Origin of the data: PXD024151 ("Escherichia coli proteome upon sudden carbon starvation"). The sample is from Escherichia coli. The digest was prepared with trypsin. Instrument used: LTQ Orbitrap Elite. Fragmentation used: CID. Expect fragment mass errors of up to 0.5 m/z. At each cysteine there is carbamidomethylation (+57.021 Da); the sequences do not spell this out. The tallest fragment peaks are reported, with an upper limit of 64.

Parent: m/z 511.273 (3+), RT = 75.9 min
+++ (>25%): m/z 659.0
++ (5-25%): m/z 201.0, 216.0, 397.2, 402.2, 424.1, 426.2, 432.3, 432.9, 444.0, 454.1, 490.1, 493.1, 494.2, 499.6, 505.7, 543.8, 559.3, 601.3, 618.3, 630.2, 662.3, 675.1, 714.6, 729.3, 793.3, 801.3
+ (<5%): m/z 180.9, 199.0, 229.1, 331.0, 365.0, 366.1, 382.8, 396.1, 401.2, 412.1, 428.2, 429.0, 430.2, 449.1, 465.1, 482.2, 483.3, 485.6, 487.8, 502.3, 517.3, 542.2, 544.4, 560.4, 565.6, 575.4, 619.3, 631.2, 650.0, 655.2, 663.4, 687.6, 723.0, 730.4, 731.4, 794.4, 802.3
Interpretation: SQDDVQKLTDAAIK
Estimated confidence: 0.99
Theoretical neutral mass: 1530.7890 Da
Bond coverage: 5 of 13
Neutral mass: 1530.797 Da
Assigned peaks: y4+ (402.2); y5+ (517.3); y6+ (618.3); y7+ (731.4); y12++ (659.0); b2+ (216.0); b7+ (801.3); b9-H2O++ or b9-NH3++ (499.6); y6+ 13C (619.3); b7+ 13C (802.3)